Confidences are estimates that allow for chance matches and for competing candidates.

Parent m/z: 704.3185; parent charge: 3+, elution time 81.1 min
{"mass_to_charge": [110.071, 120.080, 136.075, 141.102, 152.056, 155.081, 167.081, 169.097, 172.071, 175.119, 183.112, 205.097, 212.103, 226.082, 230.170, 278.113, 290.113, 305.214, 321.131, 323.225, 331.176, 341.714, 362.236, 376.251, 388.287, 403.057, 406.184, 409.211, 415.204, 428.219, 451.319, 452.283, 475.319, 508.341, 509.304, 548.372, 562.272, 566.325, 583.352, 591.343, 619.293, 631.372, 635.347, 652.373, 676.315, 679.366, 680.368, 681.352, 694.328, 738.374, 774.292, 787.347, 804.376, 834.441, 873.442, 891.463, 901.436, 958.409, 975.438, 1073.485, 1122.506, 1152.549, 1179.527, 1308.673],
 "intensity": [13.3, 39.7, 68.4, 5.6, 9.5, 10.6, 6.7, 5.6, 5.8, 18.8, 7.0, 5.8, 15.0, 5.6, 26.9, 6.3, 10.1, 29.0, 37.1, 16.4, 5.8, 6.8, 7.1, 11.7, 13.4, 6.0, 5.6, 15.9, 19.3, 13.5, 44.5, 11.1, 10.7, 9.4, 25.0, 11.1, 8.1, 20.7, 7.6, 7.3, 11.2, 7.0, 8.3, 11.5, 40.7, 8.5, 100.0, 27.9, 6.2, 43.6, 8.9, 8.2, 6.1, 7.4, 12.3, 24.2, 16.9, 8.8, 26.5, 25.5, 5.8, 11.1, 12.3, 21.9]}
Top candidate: [+304.2071]-FGGNPGGFGNQGGFGNS[+79.9663]R
Estimated probability: 0.99
Calculated mass: 2109.9343 Da; Precursor error: -0.3 ppm; Bond coverage: 8 of 17; Protein: TAR DNA-binding protein 43 (Tardbp, Q921F2); Precursor neutral mass: 2109.934 Da; Stretches of unproven order: P5-G6, F8-Q11, G12-S17
What each peak is:
120.080,imm(F)
175.119,y1
212.103,int. PGG
305.214,whole tag
415.204,y4-H3PO4
452.283,b1
509.304,b2
562.272,y5-H3PO4
566.325,b3
619.293,y6-H3PO4
652.373,a4
676.315,y7-H3PO4
680.368,b4
774.292,y7
804.376,y8-H3PO4
834.441,b6
891.463,b7
975.438,y10-H3PO4
1122.506,y11-H3PO4
1179.527,y12-H3PO4

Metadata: Sample species: Mus musculus. Sample details: material: chondrocytes; extract: phosphopeptide enriched (Fe-NTA); fraction: 04. Digestion: trypsin. Measurements were performed with Orbitrap Fusion Lumos as the instrument.